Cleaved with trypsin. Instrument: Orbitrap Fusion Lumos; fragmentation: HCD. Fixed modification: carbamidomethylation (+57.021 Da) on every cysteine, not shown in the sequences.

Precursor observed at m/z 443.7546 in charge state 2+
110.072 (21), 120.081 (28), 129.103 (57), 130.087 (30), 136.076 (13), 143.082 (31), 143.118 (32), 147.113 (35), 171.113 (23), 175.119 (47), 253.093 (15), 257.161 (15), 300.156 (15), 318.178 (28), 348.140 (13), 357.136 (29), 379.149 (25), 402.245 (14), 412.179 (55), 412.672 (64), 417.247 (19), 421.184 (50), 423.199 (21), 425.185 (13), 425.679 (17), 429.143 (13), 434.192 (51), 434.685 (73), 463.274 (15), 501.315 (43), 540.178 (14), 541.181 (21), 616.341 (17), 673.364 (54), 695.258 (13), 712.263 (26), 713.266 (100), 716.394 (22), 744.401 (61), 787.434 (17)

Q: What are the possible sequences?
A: VADALVNGK
Chance of being right: 99%
Close rivals: nothing close

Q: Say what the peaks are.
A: 147.113 -> y1+, 318.178 -> y3+, 417.247 -> y4+, 716.394 -> y7+, 787.434 -> y8+, 171.113 -> b2+, 129.103 -> y1-H2O+, 130.087 -> y1-NH3+, 143.118 -> a2+

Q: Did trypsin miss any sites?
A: No missed cleavages.

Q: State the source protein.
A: UPF0251 protein Moth_1655 (Moth_1655, Q2RHY2), residues 77 to 85; the same sequence is also encoded elsewhere (other genes: 1).